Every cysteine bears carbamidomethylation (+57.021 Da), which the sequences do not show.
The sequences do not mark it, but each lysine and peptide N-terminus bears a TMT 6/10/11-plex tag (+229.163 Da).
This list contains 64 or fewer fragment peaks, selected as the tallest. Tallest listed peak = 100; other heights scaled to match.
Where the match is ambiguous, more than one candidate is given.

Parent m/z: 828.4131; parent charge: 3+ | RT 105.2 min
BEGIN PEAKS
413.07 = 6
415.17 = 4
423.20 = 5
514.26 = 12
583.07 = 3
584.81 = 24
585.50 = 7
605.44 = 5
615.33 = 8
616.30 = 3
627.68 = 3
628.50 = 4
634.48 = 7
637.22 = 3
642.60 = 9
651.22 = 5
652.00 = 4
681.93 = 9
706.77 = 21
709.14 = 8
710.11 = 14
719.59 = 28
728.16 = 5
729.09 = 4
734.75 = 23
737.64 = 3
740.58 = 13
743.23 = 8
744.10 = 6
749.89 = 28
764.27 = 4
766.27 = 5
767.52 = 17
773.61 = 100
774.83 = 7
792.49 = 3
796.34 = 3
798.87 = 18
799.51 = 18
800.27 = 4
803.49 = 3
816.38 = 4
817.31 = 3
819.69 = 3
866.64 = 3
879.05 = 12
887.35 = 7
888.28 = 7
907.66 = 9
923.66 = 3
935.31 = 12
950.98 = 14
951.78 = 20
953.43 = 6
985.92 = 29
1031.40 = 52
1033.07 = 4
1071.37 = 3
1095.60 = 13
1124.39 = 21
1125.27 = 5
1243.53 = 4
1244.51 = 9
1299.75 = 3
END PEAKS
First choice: NAVTPVKDQGQCGSCWAF, probability 99%
Elemental formula: C102[13C]8H169N27[15N]2O32S2; Theoretical neutral mass: 2482.2139 Da; Explained intensity: 54%; Bond coverage: 14 of 17; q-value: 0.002; Observed mass: 2482.217 Da; Residues the ladder does not order: N1-A2, P5-K7
Identified fragments:
BEGIN PEAKS
413.07 = 6 [?]
415.17 = 4 [b2]
423.20 = 5 [y3]
514.26 = 12 [b3]
583.07 = 3 [?]
584.81 = 24 [b7^2+]
585.50 = 7 [?]
605.44 = 5 [?]
615.33 = 8 [b4]
616.30 = 3 [b4 isotope]
627.68 = 3 [?]
628.50 = 4 [?]
634.48 = 7 [?]
637.22 = 3 [?]
642.60 = 9 [b8^2+]
651.22 = 5 [?]
652.00 = 4 [?]
681.93 = 9 [?]
706.77 = 21 [b9^2+]
709.14 = 8 [?]
710.11 = 14 [?]
719.59 = 28 [?]
728.16 = 5 [?]
729.09 = 4 [?]
734.75 = 23 [b10^2+]
737.64 = 3 [?]
740.58 = 13 [?]
743.23 = 8 [?]
744.10 = 6 [?]
749.89 = 28 [?]
764.27 = 4 [?]
766.27 = 5 [?]
767.52 = 17 [?]
773.61 = 100 [b17^3+]
774.83 = 7 [?]
792.49 = 3 [?]
796.34 = 3 [?]
798.87 = 18 [b11^2+]
799.51 = 18 [?]
800.27 = 4 [?]
803.49 = 3 [?]
816.38 = 4 [?]
817.31 = 3 [?]
819.69 = 3 [?]
866.64 = 3 [?]
879.05 = 12 [b12^2+]
887.35 = 7 [y7]
888.28 = 7 [?]
907.66 = 9 [b13^2+]
923.66 = 3 [?]
935.31 = 12 [y14^2+]
950.98 = 14 [b14^2+]
951.78 = 20 [?]
953.43 = 6 [?]
985.92 = 29 [y15^2+]
1031.40 = 52 [b15^2+]
1033.07 = 4 [?]
1071.37 = 3 [?]
1095.60 = 13 [?]
1124.39 = 21 [b16^2+]
1125.27 = 5 [?]
1243.53 = 4 [?]
1244.51 = 9 [?]
1299.75 = 3 [?]
END PEAKS

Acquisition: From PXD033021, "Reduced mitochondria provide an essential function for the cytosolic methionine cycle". Sample organism: Paratrimastix pyriformis. Sample details: material: cells; tmt channels: differential centrifugation subcellular fractions (LOPIT). The proteins underwent trypsin digestion. The peptide ions were fragmented by CID; the mass spectrometer was Orbitrap Fusion. Fragments were measured at unit resolution, so match them within 0.5 m/z.